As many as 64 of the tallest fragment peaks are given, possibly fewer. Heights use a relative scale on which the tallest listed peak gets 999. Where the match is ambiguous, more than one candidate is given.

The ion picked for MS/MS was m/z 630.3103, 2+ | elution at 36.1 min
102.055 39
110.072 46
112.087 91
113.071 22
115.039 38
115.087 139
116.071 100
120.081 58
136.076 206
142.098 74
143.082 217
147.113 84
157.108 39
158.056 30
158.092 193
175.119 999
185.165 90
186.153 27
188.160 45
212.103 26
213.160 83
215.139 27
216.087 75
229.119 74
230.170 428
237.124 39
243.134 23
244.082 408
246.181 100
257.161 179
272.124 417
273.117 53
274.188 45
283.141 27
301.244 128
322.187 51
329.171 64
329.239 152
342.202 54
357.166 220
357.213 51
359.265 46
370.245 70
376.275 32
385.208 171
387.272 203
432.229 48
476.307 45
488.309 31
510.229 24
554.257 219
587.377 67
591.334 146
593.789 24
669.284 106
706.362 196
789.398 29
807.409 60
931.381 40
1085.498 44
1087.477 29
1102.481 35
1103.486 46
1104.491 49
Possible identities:
  (tmt)-VFDDTYDR	secure, 99%
PTMs: a TMT 6/10/11-plex tag on the N-terminus; Molecular formula: C53[13C]4H83N12[15N]O19; Monoisotopic mass: 1258.6033 Da; Precursor error: +2.2 ppm; Share of listed intensity explained: 46%; Cleavages seen: 6 of 7; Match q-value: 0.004; Protein: Carbonic anhydrase 3 (Ca3, P16015); Position in protein: 69-76; Precursor neutral mass: 1258.606 Da
Fragment annotation: imm. R-NH3 at 112.087, imm. F at 120.081, imm. Y at 136.076, y1-H2O at 157.108, y1-NH3 at 158.092, y1 at 175.119, tag ion at 230.170, y2-NH3 at 273.117, a1 at 301.244, b1 at 329.239, b2 at 476.307, y4 at 554.257, b3 at 591.334, y5 at 669.284, b4 at 706.362, b5-H2O at 789.398, b5 at 807.409, y7 at 931.381, b7 at 1085.498

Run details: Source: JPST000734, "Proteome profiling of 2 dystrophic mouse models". Material from Mus musculus was analysed. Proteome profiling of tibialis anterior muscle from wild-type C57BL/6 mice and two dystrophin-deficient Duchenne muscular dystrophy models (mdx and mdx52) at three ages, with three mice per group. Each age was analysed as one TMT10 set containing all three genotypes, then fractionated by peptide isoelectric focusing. Sample details: strain: C57BL/6 background; material: tibialis anterior muscle; health: mixed: healthy and Duchenne muscular dystrophy models; time: 80 weeks of age; multiplexed genotypes: wild type, mdx, mdx52 (3 mice each); fraction: IEF fraction 09. The digestion used trypsin. Which instrument and fragmentation? Q Exactive and HCD.